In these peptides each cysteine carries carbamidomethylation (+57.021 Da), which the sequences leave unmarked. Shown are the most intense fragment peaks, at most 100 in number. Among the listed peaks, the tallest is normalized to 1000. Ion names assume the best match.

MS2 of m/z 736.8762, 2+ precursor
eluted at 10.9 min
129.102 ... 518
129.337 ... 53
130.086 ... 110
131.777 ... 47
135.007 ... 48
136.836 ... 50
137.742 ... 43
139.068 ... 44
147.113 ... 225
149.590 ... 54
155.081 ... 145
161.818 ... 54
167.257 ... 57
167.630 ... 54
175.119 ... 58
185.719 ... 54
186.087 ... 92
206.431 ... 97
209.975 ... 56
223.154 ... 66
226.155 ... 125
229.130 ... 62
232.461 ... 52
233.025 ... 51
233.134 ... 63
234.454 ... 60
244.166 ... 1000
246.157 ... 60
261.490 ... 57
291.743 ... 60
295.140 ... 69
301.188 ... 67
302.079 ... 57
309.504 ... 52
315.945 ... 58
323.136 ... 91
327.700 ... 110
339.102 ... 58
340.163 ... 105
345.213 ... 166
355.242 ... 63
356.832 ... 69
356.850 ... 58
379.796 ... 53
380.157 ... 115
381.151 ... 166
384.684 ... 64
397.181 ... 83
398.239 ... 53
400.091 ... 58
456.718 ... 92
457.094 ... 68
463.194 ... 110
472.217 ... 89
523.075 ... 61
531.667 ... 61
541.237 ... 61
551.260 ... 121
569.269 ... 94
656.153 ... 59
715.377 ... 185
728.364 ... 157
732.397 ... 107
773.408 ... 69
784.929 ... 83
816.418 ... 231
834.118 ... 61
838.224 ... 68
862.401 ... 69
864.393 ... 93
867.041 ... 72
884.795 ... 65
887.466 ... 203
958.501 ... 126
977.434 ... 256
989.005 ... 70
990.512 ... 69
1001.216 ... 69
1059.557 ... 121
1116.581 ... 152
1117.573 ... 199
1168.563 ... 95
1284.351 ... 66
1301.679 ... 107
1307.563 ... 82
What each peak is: 147.113 -> y1; 244.166 -> y2; 345.213 -> y3; 715.377 -> y7; 816.418 -> y8; 887.466 -> y9; 958.501 -> y10; 1059.557 -> y11; 1116.581 -> y12; 229.130 -> b2; 129.102 -> y1-H2O; 130.086 -> y1-NH3; 226.155 -> y2-H2O; 398.239 -> y4-H2O; 340.163 -> b3-NH3; 397.181 -> b4-NH3; 569.269 -> b6-NH3; 456.718 -> b10-NH3^2; 728.364 -> precursor-NH3^2
Candidates:
1. (carb)-KGQGTAATGNQATPK (confidence 0.99)
Calculated mass: 1471.7379 Da
Precursor error: -0.0 ppm
Intensity explained: 43%
Bond coverage: 10 of 14
Protein: FK506-binding protein 15 (FKBP15, Q5T1M5)
Taxon: Homo sapiens
Order taken from the database: K1-G2, G9-A12

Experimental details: The biological source of the sample is Homo sapiens. Recorded for this sample: clinical group: histologically normal; time: adult; material: monocytes; extract: basic reversed-phase peptide fractionation; method: basic reversed-phase fractionation, LTQ Orbitrap Elite; fraction: 03. Digestion: trypsin. Fragmentation type: HCD.